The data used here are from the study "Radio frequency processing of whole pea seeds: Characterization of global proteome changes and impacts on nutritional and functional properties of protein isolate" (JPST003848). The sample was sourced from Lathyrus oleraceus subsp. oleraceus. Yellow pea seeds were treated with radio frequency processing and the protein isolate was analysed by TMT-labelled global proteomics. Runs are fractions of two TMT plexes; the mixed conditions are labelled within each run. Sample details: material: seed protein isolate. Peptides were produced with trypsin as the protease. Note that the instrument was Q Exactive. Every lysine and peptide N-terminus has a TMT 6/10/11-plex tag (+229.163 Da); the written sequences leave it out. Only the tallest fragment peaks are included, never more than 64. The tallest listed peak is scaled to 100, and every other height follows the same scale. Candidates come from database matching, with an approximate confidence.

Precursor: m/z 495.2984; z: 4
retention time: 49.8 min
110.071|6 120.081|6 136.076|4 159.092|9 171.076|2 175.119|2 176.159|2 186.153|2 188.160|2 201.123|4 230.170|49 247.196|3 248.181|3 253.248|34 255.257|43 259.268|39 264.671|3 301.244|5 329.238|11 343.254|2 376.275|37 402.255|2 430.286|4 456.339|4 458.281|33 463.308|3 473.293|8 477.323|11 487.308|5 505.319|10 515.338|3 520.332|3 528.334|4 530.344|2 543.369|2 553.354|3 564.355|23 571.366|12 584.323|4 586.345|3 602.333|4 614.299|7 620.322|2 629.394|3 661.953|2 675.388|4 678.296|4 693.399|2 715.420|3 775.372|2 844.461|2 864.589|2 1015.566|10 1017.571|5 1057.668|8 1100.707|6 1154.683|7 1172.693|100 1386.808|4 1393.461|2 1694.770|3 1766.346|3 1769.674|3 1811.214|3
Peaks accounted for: 376.275 y1+ +K, 477.323 y2+ +T, 564.355 y3+ +S, 693.399 y4+ +E, 329.238 b1+ +V, 458.281 b2+ +E, 571.366 b3+ +I, 1057.668 b5+ +EK, 1172.693 b6+ +D, 675.388 y4-H2O+, 553.354 b3-H2O+, 520.332 b5-H2O++, 1154.683 b6-H2O+, 301.244 a1+, 430.286 a2+, 543.369 a3+, 473.293 internal-KD, 487.308 internal-EK, 584.323 internal-EKD-H2O, 602.333 internal-EKD, 715.420 internal-IEKD, 230.170 cleaved tag
Best candidate: VEIEKDLESTK
Est. probability: 99%
Lower-ranked matches: nothing close
Mods: only the fixed ones | Chemical formula: C79[13C]12H155N16[15N]3O28 | Calculated monoisotopic mass: 1977.1603 Da | Precursor mass error: +2.1 ppm | Share of listed intensity explained: 56% | Protein match: Uncharacterized protein (KIW84_032973, A0A9D4XWD7) | Protein positions: 22-32 | Species: Pisum sativum